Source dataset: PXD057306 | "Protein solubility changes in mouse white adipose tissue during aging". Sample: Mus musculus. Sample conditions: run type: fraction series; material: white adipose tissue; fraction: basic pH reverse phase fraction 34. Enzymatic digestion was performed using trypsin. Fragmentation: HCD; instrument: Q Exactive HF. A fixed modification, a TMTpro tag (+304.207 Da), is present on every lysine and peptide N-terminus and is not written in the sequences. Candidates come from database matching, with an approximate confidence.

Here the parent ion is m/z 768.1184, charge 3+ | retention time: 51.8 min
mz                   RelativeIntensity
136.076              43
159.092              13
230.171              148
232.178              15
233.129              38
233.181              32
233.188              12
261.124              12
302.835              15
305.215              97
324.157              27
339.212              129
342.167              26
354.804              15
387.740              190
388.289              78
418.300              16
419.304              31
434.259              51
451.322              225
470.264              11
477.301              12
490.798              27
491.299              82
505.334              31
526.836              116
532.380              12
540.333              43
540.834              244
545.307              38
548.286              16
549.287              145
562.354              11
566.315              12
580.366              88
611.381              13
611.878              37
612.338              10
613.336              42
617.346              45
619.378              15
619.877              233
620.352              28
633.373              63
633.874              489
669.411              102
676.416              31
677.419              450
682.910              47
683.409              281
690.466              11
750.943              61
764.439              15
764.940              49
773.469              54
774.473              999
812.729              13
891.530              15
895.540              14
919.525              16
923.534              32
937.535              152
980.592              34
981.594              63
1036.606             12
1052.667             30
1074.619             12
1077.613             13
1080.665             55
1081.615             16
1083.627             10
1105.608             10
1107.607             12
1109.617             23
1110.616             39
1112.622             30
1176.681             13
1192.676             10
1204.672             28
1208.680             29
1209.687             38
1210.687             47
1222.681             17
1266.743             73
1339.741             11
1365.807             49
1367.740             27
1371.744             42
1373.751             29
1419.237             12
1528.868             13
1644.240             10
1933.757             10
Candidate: EDKVWVYPPEK, probability 99%
Modifications: only the fixed ones; Monoisotopic mass: 2301.3191 Da; Cleavages seen: 10 of 10; Residues the ladder does not order: none
Peak assignments:
* 136.076 = immonium Y
* 159.092 = immonium W
* 233.129 = int(YP-CO)
* 261.124 = int(YP)
* 305.215 = intact tag
* 324.157 = int(PPE)
* 339.212 = y(3) 2+
* 387.740 = y(4) 2+
* 434.259 = b(1)
* 451.322 = y(1)
* 491.299 = b(3) 2+
* 532.380 = int(KV)
* 540.834 = b(4) 2+
* 548.286 = int(VWVY)
* 549.287 = b(2)
* 562.354 = y(2)-H2O
* 580.366 = y(2)
* 633.874 = b(5) 2+
* 677.419 = y(3)
* 683.409 = b(6) 2+
* 764.940 = b(7) 2+
* 774.473 = y(4)
* 919.525 = y(5)-H2O
* 937.535 = y(5)
* 981.594 = b(3)
* 1036.606 = y(6)
* 1052.667 = a(4)
* 1080.665 = b(4)
* 1204.672 = y(7)-H2O
* 1222.681 = y(7)
* 1266.743 = b(5)
* 1365.807 = b(6)
* 1528.868 = b(7)